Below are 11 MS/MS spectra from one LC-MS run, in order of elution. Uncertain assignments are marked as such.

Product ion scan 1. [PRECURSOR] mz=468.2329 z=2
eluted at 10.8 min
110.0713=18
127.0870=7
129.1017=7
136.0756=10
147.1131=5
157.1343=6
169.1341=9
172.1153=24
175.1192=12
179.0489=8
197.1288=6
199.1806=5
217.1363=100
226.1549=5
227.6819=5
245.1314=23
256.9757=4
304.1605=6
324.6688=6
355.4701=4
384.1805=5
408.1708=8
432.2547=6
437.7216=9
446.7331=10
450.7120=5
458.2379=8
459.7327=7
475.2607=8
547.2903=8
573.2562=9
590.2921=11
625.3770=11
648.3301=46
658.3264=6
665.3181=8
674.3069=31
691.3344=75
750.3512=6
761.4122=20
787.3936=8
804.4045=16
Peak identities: {"y1": 175.1192, "y2": 304.1605, "y3": 475.2607, "y4": 590.2921, "y5": 691.3344, "b2": 245.1314, "y3-NH3": 458.2379, "y4-NH3": 573.2562, "y5-NH3": 674.3069, "y6-NH3": 787.3936, "a2": 217.1363}
Call: MLTDK(carb)ER
Estimated confidence: probable
Mods: carbamylation on K5; Bond coverage: 5 of 6; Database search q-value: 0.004; From protein: Lamin-B1 (LMNB1, P20700); Protein positions: 338-344; Taxon: Homo sapiens; Stretches of unproven order: M1-L2

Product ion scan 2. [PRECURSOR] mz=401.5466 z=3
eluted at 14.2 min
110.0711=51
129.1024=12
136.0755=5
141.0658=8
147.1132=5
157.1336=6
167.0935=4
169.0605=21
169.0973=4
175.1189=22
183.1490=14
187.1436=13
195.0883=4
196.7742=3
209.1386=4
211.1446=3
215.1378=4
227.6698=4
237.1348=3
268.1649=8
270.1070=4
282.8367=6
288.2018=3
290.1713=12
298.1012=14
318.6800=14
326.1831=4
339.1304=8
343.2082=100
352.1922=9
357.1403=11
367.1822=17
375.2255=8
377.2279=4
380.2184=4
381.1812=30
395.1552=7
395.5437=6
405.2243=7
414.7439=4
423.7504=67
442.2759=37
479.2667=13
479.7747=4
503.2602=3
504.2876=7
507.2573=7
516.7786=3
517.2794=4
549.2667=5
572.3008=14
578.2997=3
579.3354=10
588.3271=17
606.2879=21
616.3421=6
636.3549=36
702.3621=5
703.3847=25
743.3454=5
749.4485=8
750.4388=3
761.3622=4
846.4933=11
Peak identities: {"y1": 175.1189, "y3": 343.2082, "y4": 442.2759, "y5": 579.3354, "y5++": 290.1713, "y6": 636.3549, "y6++": 318.6800, "y7++": 375.2255, "y8": 846.4933, "y8++": 423.7504, "y9++": 479.2667, "b4": 357.1403, "b8": 761.3622, "b8++": 381.1812, "y3-NH3": 326.1831, "b4-H2O": 339.1304, "b6-H2O": 549.2667, "b7-H2O": 606.2879, "b8-H2O": 743.3454, "p-H2O+++": 395.5437, "internal GE(-h2o)-CO": 141.0658, "internal GH-CO": 167.0935, "internal GE(-h2o)": 169.0605, "internal PA": 169.0973, "internal PL-CO": 183.1490, "internal GH": 195.0883, "internal HV-CO": 209.1386, "internal PL": 211.1446, "internal HV": 237.1348, "internal PLG": 268.1649, "internal TGE(-h2o)": 270.1070, "internal PLGH": 405.2243, "Imm-H": 110.0711}
Call: STGE(-h2o)PLGHVPAR
Estimated confidence: uncertain
Not ruled out: ST(-h2o)GEPLGHVPAR, outside chance; S(-h2o)TGEPLGHVPAR, outside chance
The peaks do not settle the modification site.
From protein: Lipoma-preferred partner (LPP, Q93052); Protein positions: 11-22; Taxon: Homo sapiens

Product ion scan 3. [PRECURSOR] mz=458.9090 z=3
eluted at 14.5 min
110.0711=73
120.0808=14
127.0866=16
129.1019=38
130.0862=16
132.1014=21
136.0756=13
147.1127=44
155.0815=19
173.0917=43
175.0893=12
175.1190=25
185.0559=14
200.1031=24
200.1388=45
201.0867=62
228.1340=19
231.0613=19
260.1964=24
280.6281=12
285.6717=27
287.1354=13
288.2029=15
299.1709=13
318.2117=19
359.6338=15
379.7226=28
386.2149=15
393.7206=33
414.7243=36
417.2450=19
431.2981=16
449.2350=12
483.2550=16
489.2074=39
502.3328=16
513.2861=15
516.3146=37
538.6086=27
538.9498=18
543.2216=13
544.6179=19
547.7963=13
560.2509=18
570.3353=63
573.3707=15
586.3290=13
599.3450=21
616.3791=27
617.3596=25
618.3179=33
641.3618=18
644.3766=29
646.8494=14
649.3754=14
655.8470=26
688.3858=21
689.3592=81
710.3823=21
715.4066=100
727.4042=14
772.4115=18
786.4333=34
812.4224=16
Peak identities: {"y1": 147.1127, "y2": 318.2117, "y3": 431.2981, "y4": 502.3328, "y5": 616.3791, "b5": 489.2074, "b6": 560.2509, "y1-H2O": 129.1019, "y1-NH3": 130.0862, "y5-NH3": 599.3450, "y6-NH3": 727.4042, "b6-NH3": 543.2216, "a2": 175.0893}
Call: MATNAAAQNAIK(carb)K
Estimated confidence: probable
Mods: carbamylation on K12; Bond coverage: 7 of 12; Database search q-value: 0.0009; From protein: Talin-1 (TLN1, Q9Y490); Protein positions: 899-911; Taxon: Homo sapiens; Stretches of unproven order: M1-A5, A7-Q8

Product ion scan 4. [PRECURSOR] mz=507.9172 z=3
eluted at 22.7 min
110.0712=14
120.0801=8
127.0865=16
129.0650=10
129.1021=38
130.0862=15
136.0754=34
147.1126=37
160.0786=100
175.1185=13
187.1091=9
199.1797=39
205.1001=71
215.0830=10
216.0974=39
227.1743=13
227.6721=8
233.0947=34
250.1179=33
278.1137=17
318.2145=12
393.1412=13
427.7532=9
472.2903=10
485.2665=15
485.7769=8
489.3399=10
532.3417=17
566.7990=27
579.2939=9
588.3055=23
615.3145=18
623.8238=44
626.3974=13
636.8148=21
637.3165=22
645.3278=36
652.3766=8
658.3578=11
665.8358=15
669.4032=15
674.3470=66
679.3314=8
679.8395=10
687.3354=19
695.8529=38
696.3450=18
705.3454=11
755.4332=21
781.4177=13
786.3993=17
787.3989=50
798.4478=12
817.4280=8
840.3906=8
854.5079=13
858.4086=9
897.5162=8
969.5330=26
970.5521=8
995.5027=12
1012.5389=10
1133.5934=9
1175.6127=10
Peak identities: {"y1": 147.1126, "y2": 318.2145, "y4": 532.3417, "y5": 669.4032, "y6": 798.4478, "y7": 897.5162, "y8": 1012.5389, "y9": 1175.6127, "y9++": 588.3055, "y10++": 645.3278, "y11++": 695.8529, "b2": 233.0947, "y1-H2O": 129.1021, "y1-NH3": 130.0862, "y5-NH3": 652.3766, "y6-NH3": 781.4177, "y8-NH3": 995.5027, "y9-H2O++": 579.2939, "y10-NH3++": 636.8148, "y11-NH3++": 687.3354, "b2-H2O": 215.0830, "a2": 205.1001, "internal NYD": 393.1412, "Imm-H": 110.0712, "Imm-Y": 136.0754, "y10-NH3++ isotope": 637.3165}
Call: MTNYDVEHTIK(carb)K
Estimated confidence: probable
Mods: carbamylation on K11; Bond coverage: 10 of 11; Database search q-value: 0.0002; From protein: Annexin A6 (ANXA6, P08133); Protein positions: 569-580; Taxon: Homo sapiens; Stretches of unproven order: T9-I10

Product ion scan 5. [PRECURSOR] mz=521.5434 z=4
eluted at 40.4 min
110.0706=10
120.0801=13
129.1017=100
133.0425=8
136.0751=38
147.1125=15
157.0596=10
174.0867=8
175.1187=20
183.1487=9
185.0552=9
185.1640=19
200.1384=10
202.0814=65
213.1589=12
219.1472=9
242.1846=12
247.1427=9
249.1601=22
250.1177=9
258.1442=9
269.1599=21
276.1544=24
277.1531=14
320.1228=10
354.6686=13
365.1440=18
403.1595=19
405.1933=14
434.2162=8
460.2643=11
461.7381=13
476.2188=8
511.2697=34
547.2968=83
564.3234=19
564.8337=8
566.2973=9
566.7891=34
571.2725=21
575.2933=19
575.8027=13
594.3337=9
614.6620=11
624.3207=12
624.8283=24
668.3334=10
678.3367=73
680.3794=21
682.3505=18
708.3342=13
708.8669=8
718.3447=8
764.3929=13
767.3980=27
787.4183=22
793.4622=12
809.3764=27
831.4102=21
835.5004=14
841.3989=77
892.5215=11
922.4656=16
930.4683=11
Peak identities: {"y1": 175.1187, "y3": 434.2162, "y4": 571.2725, "y5": 708.3342, "y5++": 354.6686, "y6": 809.3764, "y6++": 405.1933, "y7": 922.4656, "y7++": 461.7381, "y8++": 511.2697, "y9++": 575.2933, "y10++": 624.8283, "y11++": 682.3505, "y13++": 787.4183, "y15+++": 614.6620, "b2": 242.1846, "b7": 835.5004, "b15+++": 594.3337, "y9-H2O++": 566.2973, "y9-NH3++": 566.7891, "Imm-H": 110.0706}
Call: LKPK(carb)PIDVQVITHHMQR
Estimated confidence: favoured
Not ruled out: LK(carb)PKPIDVQVITHHMQR, outside chance
The peaks do not settle the modification site.
From protein: Actin-related protein 3 (ACTR3, P61158); Protein positions: 358-374; Taxon: Homo sapiens

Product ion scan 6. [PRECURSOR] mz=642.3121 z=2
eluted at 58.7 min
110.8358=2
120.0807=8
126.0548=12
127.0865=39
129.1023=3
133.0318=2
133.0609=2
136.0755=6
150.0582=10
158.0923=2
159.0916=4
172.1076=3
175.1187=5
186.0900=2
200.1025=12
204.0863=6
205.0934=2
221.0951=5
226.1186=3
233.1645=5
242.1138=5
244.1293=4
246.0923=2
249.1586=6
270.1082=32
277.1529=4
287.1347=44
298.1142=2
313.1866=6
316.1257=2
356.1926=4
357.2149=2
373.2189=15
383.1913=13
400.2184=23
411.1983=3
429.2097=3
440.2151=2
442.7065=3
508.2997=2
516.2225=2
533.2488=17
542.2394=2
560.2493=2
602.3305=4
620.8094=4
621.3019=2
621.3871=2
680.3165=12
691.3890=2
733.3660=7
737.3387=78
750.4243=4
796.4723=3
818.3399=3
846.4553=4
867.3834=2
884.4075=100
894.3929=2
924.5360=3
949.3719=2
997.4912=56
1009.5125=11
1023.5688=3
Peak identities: {"y1": 175.1187, "y3": 373.2189, "y4": 533.2488, "y5": 680.3165, "y6": 737.3387, "y7": 884.4075, "y7++": 442.7065, "y8": 997.4912, "b2": 287.1347, "b3": 400.2184, "y1-NH3": 158.0923, "y3-NH3": 356.1926, "y4-NH3": 516.2225, "y7-NH3": 867.3834, "b2-NH3": 270.1082, "b3-NH3": 383.1913, "b6-H2O": 733.3660, "Imm-F": 120.0807}
Call: DK(carb)LFGFC(cam)PTR
Estimated confidence: probable
Mods: carbamylation on K2 and carbamidomethylation on C7; Bond coverage: 7 of 9; From protein: Matrix metalloproteinase-9 (MMP9, P14780); Protein positions: 323-332; Taxon: Homo sapiens; Stretches of unproven order: D1-K2, P8-T9

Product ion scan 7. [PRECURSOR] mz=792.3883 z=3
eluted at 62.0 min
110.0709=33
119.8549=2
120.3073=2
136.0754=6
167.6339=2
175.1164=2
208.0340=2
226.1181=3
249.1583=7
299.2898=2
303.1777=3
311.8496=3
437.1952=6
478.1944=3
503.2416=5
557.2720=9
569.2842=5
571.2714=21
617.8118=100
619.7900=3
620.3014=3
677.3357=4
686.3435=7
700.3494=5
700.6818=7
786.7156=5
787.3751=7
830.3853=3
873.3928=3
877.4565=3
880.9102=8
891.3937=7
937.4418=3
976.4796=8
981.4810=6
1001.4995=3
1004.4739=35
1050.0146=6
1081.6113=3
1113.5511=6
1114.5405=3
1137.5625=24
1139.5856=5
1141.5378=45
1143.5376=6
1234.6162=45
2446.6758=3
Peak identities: {"y1": 175.1164, "y3": 303.1777, "y8": 877.4565, "y10": 1137.5625, "y10++": 569.2842, "y11": 1234.6162, "y11++": 617.8118, "y12++": 686.3435, "b9": 891.3937, "b10": 1004.4739, "b11": 1141.5378, "b11++": 571.2714, "b12++": 619.7900, "y12-H2O++": 677.3357, "b9-H2O": 873.3928, "b9-H2O++": 437.1952, "a10": 976.4796, "p-NH3+++": 786.7156, "Imm-H": 110.0709, "Imm-Y": 136.0754}
Call: REEAGGGFSLHPPYFNLAEGAR
Estimated confidence: probable
Mods: none; Bond coverage: 7 of 21; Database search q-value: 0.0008; From protein: Laminin subunit alpha-5 (LAMA5, O15230); Protein positions: 36-57; Taxon: Homo sapiens; Cleavage: one end was not made by the enzyme; Stretches of unproven order: R1-S9, P13-Y14, F15-E19, G20-A21

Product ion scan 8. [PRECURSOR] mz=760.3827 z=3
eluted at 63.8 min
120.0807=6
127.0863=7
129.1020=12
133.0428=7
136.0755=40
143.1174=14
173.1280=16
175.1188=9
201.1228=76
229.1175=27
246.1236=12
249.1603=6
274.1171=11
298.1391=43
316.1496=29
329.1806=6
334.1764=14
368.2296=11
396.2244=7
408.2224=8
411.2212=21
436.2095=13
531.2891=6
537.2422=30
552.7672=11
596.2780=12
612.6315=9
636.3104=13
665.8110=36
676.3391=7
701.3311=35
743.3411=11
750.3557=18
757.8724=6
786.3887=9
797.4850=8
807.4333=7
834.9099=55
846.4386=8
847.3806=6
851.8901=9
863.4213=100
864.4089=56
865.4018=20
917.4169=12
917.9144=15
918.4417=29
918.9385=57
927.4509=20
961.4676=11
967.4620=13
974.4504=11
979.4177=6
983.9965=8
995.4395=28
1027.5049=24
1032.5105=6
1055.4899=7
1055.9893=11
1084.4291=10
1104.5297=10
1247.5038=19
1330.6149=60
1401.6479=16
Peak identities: {"y1": 175.1188, "y4": 537.2422, "y5": 636.3104, "y6": 750.3557, "y7": 864.4089, "y8": 995.4395, "b7": 797.4850, "y7-NH3": 847.3806, "b4-H2O": 396.2244, "b15-NH3++": 863.4213, "Imm-C(cam)": 133.0428}
Call: LKDGK(carb)LVVEC(cam)VMNNVTC(cam)TR
Estimated confidence: outside chance
Not ruled out: LK(carb)DGKLVVEC(cam)VMNNVTC(cam)TR, outside chance; (carb)-LKDGKLVVEC(cam)VMNNVTC(cam)TR, outside chance
The peaks do not settle the modification site.

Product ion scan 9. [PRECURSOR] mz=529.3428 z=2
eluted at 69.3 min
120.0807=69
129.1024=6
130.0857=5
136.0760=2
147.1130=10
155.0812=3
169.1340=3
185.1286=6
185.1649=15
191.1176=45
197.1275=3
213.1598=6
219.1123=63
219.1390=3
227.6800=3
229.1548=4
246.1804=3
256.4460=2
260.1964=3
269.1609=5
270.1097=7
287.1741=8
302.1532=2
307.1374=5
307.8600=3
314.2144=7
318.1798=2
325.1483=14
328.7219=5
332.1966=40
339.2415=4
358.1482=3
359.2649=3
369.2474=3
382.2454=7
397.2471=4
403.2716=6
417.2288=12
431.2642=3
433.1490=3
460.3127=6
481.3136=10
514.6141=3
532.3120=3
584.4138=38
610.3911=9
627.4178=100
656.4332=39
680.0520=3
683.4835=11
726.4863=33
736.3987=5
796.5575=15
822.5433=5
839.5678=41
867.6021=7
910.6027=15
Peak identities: {"y1": 147.1130, "y2": 246.1804, "y3": 359.2649, "y5": 627.4178, "y5++": 314.2144, "y6": 726.4863, "y7": 839.5678, "y8": 910.6027, "b2": 219.1123, "b3": 332.1966, "b4": 431.2642, "y1-H2O": 129.1024, "y1-NH3": 130.0857, "y2-NH3": 229.1548, "y5-NH3": 610.3911, "y7-NH3": 822.5433, "a2": 191.1176, "a4": 403.2716, "internal VP-CO": 169.1340, "internal AL": 185.1286, "internal LV-CO": 185.1649, "internal VP": 197.1275, "internal LV": 213.1598, "internal PK(carb)": 269.1609, "internal PK(carb)L": 382.2454, "internal LVPK(carb)": 481.3136, "Imm-F": 120.0807}
Call: FALVPK(carb)LVK
Estimated confidence: probable
Mods: carbamylation on K6; Bond coverage: 7 of 8; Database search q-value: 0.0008; From protein: Synapse-associated protein 1 (SYAP1, Q96A49); Protein positions: 186-194; Taxon: Homo sapiens; Stretches of unproven order: P5-K6

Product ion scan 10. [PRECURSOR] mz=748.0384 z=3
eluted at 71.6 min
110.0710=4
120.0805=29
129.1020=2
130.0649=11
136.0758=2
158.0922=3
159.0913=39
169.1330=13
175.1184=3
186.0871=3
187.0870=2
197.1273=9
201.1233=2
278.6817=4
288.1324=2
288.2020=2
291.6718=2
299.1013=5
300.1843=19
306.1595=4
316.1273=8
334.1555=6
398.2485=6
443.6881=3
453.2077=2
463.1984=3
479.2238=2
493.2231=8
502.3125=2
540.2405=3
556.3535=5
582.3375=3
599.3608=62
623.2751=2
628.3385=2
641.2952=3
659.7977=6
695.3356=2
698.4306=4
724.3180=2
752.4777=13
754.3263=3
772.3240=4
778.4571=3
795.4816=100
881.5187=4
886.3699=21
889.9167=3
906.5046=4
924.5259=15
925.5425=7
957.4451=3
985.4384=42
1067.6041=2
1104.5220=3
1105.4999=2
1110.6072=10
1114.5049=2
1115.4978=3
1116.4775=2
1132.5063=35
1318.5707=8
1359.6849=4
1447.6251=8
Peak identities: {"y1": 175.1184, "y4": 502.3125, "y5": 599.3608, "y5++": 300.1843, "y6": 698.4306, "y7": 795.4816, "y7++": 398.2485, "y8": 924.5259, "y9": 1110.6072, "b4": 453.2077, "b5": 540.2405, "b7": 772.3240, "b8": 886.3699, "b8++": 443.6881, "b9": 985.4384, "b9++": 493.2231, "b10": 1132.5063, "b11++": 659.7977, "b12": 1447.6251, "b12++": 724.3180, "y1-NH3": 158.0922, "y5-NH3": 582.3375, "y5-NH3++": 291.6718, "y7-NH3": 778.4571, "y8-H2O": 906.5046, "b6-H2O": 623.2751, "b10-H2O": 1114.5049, "a9": 957.4451, "internal PV-CO": 169.1330, "internal PV": 197.1273, "internal VT": 201.1233, "internal WE-CO": 288.1324, "internal FW-CO": 306.1595, "internal WE": 316.1273, "internal FW": 334.1555, "internal FWE": 463.1984, "Imm-H": 110.0710, "Imm-F": 120.0805, "Imm-W": 159.0913}
Call: DVTHSTMNVFWEPVPGK(carb)VR
Estimated confidence: probable
Mods: carbamylation on K17; Bond coverage: 12 of 18; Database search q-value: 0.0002; From protein: Collagen alpha-1(XII) chain (COL12A1, Q99715); Protein positions: 1576-1594; Taxon: Homo sapiens; Stretches of unproven order: D1-H4, T6-M7, G16-V18

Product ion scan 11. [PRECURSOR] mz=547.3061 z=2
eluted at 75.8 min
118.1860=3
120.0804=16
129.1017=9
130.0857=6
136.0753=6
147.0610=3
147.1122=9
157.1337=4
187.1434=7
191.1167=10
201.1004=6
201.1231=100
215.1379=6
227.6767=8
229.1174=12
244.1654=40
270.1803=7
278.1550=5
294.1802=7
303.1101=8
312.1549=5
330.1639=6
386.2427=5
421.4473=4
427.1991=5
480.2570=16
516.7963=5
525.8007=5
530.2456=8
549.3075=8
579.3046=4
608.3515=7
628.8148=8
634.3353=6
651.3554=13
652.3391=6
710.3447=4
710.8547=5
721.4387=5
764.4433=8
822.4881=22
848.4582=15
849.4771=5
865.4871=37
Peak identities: {"y1": 147.1122, "y2": 294.1802, "y3": 480.2570, "y4": 651.3554, "y5": 764.4433, "y6": 865.4871, "b2": 229.1174, "b3": 330.1639, "y1-H2O": 129.1017, "y1-NH3": 130.0857, "y4-NH3": 634.3353, "y6-NH3": 848.4582, "b3-H2O": 312.1549, "a2": 201.1231, "internal IT-CO": 187.1434, "internal IT": 215.1379, "Imm-F": 120.0804}
Call: DITLK(carb)WFK
Estimated confidence: probable
Mods: carbamylation on K5; Bond coverage: 6 of 7; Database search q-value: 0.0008; Stretches of unproven order: D1-I2

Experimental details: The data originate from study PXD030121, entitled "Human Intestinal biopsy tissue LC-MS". The sample analysed here came from Homo sapiens. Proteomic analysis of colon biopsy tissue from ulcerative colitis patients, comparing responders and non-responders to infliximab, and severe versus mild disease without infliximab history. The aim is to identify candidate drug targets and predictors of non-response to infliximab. Sample conditions: material: colon biopsy tissue; clinical group: severe ulcerative colitis; treatment: none (no infliximab history). Digestion was done with trypsin. The peptide ions were fragmented by HCD; the mass spectrometer was Orbitrap Exploris 480.